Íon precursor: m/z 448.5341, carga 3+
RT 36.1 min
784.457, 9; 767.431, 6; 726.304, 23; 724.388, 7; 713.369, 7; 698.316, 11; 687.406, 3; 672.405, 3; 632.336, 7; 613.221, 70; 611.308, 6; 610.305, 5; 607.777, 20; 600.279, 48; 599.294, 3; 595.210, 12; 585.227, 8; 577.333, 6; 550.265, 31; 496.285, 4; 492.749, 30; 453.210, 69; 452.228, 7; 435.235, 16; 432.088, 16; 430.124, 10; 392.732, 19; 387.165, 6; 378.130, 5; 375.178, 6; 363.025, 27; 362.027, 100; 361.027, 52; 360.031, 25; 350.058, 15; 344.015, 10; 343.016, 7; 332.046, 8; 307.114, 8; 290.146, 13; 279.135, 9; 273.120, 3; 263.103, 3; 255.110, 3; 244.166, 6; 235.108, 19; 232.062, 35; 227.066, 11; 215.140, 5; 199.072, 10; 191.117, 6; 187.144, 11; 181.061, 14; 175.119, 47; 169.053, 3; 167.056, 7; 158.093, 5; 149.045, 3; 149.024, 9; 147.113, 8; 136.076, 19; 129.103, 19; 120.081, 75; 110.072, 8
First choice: EDDDRIFYN[Deamidated]R [0.99]
Modifications: deamidation on N9; Formula: C57H82N16O22; Calculated monoisotopic mass: 1342.5790 Da; Error: +1.1 ppm; Share of listed intensity explained: 46%; Bonds covered: 9 of 9; Protein match: Orofacial cleft 1 candidate gene 1 protein (OFCC1, Q8IZS5); Residues: 114-123; Protein's organism: Homo sapiens; Observed mass: 1342.580 Da; Order not shown by the fragments: none
Ions assigned: {"Imm-F": 120.081, "b5-H2O": 613.221, "y3": 453.210, "y4": 600.279, "y1": 175.119, "y8^2": 550.265, "y7^2": 492.749, "b6-H2O": 726.304, "y9^2": 607.777, "Imm-Y": 136.076, "y6^2": 435.235, "y2": 290.146, "b2-H2O": 227.066, "b5-H2O^2": 307.114, "y5": 713.369, "internal DDR": 387.165, "y1-NH3": 158.093, "y2-NH3": 273.120}

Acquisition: Sample: Homo sapiens. enzyme=trypsin. Note that fragmentation was by HCD.